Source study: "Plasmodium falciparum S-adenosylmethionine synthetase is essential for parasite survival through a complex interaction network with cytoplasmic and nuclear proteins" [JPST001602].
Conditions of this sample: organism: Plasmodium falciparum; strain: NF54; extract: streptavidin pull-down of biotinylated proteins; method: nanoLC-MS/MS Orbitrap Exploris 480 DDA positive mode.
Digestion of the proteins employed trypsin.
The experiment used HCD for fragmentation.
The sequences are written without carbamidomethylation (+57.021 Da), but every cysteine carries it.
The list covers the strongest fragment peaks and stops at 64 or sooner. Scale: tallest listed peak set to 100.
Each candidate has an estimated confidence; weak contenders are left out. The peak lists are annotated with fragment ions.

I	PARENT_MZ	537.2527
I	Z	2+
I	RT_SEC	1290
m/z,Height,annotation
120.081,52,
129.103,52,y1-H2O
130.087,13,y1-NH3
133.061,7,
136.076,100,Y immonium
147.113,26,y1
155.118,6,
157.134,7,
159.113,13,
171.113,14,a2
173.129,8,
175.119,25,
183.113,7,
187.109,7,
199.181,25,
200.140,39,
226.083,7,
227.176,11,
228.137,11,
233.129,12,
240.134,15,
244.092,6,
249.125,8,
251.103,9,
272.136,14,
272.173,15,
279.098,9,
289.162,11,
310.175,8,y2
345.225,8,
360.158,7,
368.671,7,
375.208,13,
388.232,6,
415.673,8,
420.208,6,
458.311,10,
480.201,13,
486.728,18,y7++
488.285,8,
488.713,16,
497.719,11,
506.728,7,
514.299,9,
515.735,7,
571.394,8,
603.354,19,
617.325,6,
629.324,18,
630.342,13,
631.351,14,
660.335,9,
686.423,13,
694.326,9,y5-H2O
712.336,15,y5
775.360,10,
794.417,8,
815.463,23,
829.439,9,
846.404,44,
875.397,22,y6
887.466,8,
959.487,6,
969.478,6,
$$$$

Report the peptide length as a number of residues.
The peptide has 8 residues.

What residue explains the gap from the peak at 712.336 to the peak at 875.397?
The distance between the peaks is 163.061, which fits the residue mass of tyrosine (Y), 163.063.

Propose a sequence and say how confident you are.
TPYECIYK
How sure: 99%
Probable co-eluting peptide: EKEDIILGR (2+, m/z 536.80): y1 175.119, y3 345.225, y4 458.311, y5 571.394, y6 686.423, y7 815.463